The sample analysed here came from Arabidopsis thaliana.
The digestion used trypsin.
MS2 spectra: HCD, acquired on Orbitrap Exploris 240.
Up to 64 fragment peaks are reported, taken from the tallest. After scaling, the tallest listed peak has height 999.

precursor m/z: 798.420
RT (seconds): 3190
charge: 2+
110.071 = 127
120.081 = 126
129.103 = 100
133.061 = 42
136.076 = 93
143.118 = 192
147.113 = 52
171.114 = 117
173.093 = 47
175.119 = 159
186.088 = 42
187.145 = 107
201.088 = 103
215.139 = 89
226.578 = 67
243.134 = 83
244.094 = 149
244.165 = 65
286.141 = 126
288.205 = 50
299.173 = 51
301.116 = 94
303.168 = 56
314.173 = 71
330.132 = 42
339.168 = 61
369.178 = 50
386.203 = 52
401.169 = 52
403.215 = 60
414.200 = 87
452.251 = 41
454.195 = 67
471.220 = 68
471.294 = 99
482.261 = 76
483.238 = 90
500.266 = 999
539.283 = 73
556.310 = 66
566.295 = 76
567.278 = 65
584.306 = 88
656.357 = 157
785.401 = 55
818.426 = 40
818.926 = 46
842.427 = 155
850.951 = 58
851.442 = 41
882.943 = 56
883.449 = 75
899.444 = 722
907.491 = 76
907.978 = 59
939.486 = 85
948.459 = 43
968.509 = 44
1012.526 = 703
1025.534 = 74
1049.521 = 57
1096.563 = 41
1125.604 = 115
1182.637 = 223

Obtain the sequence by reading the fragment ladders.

The precursor is at m/z 798.420, its charge is 2+, and its neutral mass is 1594.825 Da.

Stepping through the y ions from the C-terminus, beginning from water plus a proton (19.018):
y1 175.119: +156.101 = R
y3 403.215: +228.096 = possibly D + L/I, or E + V, or M + P, or N + N (order not shown)
y4 500.266: +97.051 = P
y? 656.357: +156.091 = possibly R, or G + V (order not shown)
y? 785.401: +129.044 = E
y? 842.427: +57.026 = G
y? 899.444: +57.017 = G
y? 1012.526: +113.082 = L/I
y? 1125.604: +113.078 = L/I
y? 1182.637: +57.033 = G
Subtracting the last y ion from MH+: 413.20 = a gap (residues unknown)

b series, reading in from the N-terminus, initial value a proton (1.007):
b2 171.114: +170.107 = possibly A + V, or G + L/I (order not shown)
b3 286.141: +115.027 = D
b4 414.200: +128.059 = Q
b5 471.220: +57.020 = G
b6 584.306: +113.086 = L/I
b? 1096.563: +512.257 = a gap (residues unknown)

What the steps support is <gap 170.107>DQGLLGGE<gap 156.091>P<gap 228.096>R; they leave the rest open. Any L could be I.

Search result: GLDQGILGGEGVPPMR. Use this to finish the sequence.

170.107 = GL (calculated 170.106)
156.091 = GV (calculated 156.090)
228.096 = PM (calculated 228.093)
Peptide mass: 1594.814 Da (calculated).

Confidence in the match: confident
Peaks accounted for: 500.266: y(4); 899.444: y(9); 1012.526: y(10); 1182.637: y(12); 143.118: a(2); 175.119: y(1); 656.357: y(6); 842.427: y(8); 244.094: internal DQ; 286.141: b(3); 171.114: b(2); 1125.604: y(11); 301.116: internal DQG; 483.238: y(4)-NH3; 584.306: b(6); 414.200: b(4); 566.295: b(6)-H2O; 471.220: b(5); 454.195: b(5)-NH3; 556.310: a(6); 567.278: b(6)-NH3; 403.215: y(3); 785.401: y(7); 386.203: a(4); 299.173: internal QGI; 186.088: internal QG; 1096.563: b(12)